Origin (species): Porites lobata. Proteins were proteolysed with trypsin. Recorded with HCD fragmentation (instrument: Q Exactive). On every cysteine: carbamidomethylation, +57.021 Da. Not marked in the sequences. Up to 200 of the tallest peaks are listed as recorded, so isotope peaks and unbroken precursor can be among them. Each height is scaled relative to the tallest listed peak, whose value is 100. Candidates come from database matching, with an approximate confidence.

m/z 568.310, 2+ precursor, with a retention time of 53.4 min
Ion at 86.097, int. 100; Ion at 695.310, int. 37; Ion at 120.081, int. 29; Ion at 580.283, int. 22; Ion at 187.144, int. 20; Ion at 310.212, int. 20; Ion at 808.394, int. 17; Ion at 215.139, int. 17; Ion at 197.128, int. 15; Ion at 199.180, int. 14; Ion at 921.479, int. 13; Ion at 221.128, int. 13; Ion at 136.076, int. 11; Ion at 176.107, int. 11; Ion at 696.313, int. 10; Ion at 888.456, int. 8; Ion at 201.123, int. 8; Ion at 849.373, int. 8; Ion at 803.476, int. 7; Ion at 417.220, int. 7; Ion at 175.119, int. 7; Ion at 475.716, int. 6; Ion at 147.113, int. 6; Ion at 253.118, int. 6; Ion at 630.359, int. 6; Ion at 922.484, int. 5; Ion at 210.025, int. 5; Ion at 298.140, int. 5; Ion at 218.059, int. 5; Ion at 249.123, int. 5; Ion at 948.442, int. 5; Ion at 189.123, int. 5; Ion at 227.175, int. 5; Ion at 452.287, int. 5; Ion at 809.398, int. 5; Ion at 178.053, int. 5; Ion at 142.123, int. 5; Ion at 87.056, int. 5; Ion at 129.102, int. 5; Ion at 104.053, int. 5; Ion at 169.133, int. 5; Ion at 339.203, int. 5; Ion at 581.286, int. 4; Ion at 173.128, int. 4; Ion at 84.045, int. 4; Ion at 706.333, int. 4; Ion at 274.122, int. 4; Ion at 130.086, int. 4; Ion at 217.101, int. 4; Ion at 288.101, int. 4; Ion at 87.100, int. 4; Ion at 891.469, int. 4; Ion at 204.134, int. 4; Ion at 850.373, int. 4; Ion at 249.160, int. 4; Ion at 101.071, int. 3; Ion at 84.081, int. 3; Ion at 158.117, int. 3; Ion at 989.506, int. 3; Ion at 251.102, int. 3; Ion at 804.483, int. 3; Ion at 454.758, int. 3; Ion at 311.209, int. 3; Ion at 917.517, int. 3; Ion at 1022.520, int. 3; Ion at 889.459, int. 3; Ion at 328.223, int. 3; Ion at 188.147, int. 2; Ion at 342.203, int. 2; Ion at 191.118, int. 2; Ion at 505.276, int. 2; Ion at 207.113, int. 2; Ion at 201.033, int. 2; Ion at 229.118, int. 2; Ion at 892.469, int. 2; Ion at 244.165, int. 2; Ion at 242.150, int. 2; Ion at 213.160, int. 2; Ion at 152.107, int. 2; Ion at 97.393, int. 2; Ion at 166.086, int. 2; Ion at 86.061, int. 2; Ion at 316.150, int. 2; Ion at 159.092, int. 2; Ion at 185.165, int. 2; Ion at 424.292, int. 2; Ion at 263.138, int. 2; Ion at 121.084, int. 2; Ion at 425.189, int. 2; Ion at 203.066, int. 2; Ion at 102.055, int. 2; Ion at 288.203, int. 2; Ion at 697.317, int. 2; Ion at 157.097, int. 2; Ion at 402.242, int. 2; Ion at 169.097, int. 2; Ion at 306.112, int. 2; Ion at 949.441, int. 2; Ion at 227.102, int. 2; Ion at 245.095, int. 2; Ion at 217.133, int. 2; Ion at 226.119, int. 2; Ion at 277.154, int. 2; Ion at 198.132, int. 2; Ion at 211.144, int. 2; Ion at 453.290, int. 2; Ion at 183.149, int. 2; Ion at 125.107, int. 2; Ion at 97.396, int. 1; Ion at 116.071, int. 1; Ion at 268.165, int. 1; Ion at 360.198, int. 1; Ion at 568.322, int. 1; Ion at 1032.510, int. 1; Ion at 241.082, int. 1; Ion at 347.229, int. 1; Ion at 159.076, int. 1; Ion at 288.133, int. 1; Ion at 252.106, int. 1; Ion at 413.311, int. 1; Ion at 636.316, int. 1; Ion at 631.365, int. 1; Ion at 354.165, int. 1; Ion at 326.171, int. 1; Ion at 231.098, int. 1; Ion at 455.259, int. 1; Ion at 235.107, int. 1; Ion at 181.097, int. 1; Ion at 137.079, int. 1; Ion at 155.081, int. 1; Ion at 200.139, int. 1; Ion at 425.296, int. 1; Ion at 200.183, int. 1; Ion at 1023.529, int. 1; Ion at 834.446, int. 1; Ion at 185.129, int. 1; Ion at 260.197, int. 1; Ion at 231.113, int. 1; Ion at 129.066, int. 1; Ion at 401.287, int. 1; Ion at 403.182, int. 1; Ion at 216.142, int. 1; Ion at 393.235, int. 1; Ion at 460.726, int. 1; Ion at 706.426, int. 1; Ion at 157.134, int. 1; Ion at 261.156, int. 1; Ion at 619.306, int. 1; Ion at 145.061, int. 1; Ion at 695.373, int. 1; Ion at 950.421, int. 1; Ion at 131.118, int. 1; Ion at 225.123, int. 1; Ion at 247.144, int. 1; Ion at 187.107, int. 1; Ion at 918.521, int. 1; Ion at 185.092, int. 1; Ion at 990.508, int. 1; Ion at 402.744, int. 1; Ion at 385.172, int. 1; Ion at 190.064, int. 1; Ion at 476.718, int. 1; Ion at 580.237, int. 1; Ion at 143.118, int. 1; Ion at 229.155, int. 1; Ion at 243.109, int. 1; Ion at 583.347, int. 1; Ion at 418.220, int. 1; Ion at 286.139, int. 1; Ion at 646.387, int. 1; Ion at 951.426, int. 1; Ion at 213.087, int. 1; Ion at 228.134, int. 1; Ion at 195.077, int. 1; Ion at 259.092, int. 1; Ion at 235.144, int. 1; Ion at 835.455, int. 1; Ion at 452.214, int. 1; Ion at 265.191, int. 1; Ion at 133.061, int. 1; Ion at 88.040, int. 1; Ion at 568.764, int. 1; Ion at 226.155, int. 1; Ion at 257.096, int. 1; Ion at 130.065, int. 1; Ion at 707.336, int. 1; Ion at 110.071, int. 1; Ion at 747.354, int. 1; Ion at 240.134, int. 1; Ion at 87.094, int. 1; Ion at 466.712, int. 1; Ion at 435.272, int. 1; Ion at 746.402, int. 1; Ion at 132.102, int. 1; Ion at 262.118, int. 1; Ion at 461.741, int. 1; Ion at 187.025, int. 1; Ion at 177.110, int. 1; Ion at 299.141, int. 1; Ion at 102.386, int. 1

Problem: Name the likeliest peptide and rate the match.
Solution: LTLIDYGNAR, 0.99

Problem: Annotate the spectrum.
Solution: 86.097 -> Imm-L/I, 87.056 -> Imm-N, 87.100 -> Imm-L/I+i, 88.040 -> Imm-D, 136.076 -> Imm-Y, 137.079 -> Imm-Y+i, 175.119 -> y1, 187.144 -> a2, 188.147 -> a2+i, 197.128 -> b2-H2O, 198.132 -> b2-H2O+i, 199.180 -> int. LI-CO, 200.183 -> int. LI-CO+i, 201.123 -> int. ID-CO, 215.139 -> b2, 216.142 -> b2+i, 227.175 -> int. LI, 229.118 -> int. ID, 243.109 -> int. GNA, 310.212 -> b3-H2O, 328.223 -> b3, 342.203 -> int. LID, 360.198 -> y3, 417.220 -> y4, 418.220 -> y4+i, 580.283 -> y5, 581.286 -> y5+i, 695.310 -> y6, 696.313 -> y6+i, 697.317 -> y6+2i, 808.394 -> y7, 809.398 -> y7+i, 921.479 -> y8, 922.484 -> y8+i, 1022.520 -> y9, 1023.529 -> y9+i